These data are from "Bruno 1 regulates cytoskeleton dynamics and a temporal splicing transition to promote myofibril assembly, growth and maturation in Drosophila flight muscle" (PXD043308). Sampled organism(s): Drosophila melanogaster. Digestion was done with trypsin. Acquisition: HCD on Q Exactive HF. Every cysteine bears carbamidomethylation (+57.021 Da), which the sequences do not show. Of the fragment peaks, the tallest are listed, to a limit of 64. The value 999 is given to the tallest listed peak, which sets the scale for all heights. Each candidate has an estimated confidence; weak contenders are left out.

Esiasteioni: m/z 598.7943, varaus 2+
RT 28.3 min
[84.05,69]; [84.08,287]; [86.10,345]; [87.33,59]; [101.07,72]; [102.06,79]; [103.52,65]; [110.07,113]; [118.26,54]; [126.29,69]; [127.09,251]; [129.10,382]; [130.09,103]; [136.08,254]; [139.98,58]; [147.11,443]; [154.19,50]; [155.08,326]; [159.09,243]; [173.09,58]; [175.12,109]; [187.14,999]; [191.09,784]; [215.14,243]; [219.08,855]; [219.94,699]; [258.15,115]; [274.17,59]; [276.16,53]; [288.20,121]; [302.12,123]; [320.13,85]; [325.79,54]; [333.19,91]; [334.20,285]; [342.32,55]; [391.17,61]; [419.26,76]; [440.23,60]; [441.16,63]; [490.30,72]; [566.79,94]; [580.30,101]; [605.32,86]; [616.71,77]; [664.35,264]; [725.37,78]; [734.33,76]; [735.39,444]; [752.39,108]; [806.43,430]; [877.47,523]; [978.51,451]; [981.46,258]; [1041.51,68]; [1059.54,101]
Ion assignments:
ion	m/z
y1 +K	147.11
y2 +E	276.16
y6	664.35
y7 +A	735.39
y8 +A	806.43
y9 +A	877.47
y10 +T	978.51
b2 +M(ox)A	219.08
b3 +T	320.13
b4 +A	391.17
y1-H2O	129.10
y1-NH3	130.09
y2-H2O	258.15
b2-CH4SO	155.08
b3-H2O	302.12
a2	191.09
int(AT)	173.09
immonium E-H2O	84.05
immonium K-NH3	84.08
immonium L/I	86.10
immonium E	102.06
Assignment: M(ox)ATAAASTSLEK, 99%
Formula: C48H85N13O20S | Theoretical neutral mass: 1195.5755 Da | Explained intensity: 54% | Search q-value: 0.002 | Observed mass: 1195.574 Da | Cleavage: one end was not made by the enzyme | Order taken from the database: M1-A2, S7-L10